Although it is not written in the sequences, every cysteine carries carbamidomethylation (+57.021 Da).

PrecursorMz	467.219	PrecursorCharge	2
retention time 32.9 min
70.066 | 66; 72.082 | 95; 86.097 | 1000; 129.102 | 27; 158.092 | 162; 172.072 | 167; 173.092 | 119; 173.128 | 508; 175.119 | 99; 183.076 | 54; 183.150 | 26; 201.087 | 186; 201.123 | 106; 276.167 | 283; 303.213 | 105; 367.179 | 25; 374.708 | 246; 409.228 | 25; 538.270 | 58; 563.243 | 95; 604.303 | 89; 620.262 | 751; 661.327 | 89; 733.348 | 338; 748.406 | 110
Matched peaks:
- y1 +R, 175.119
- y2 +T, 276.167
- y5 +GDD, 563.243
- y6 +G, 620.262
- y7 +I, 733.348
- y7(2+), 367.179
- b2 +EA, 201.087
- y1-NH3, 158.092
- b2-H2O, 183.076
- a2, 173.092
- L/I immonium, 86.097
Hits:
  EAIGGDDTR | 98%
Molecular formula: C36H60N12O17; Bond coverage: 5 of 8; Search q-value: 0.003; Taxon: Pseudomonas putida; Precursor neutral mass: 932.423 Da

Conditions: Derived from Pseudomonas putida KT2440. Recorded for this sample: strain: PaW85 (KT2440 isogenic); material: whole cells; genotype: truA deletion; medium: M9 glucose + casamino acids; time: mid-log phase. Digestion was done with trypsin. The spectra were recorded on LTQ Orbitrap XL.